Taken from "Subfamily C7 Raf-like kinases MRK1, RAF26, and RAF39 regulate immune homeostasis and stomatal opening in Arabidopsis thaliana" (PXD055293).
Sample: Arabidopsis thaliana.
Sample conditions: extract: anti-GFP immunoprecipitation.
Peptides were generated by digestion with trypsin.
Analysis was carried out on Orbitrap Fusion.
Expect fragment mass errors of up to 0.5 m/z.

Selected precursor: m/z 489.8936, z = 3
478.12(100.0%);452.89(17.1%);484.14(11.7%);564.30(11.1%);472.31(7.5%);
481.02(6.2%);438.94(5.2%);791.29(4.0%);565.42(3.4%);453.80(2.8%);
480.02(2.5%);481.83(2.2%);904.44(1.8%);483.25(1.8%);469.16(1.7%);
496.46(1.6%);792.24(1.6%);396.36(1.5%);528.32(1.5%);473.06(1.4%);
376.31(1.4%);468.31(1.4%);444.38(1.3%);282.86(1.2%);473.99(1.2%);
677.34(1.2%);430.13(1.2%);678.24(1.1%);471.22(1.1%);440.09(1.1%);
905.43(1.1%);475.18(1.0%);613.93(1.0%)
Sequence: KSC[Carbamidomethyl]WDNLSTNSR
Est. probability: 99%
Chemical formula: C59H94N20O22S
Monoisotopic mass: 1466.6572 Da
Precursor mass error: +1.2 ppm
Explained intensity: 21%
Cleavages seen: 1 of 11
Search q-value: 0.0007
Measured neutral mass: 1466.659 Da
Order not shown by the fragments: K1-L7, S8-R12
Fragment matches: 564.30 [y5], 452.89 [b7++], 484.14 [p-H2O+++], 565.42 [y5 M+1]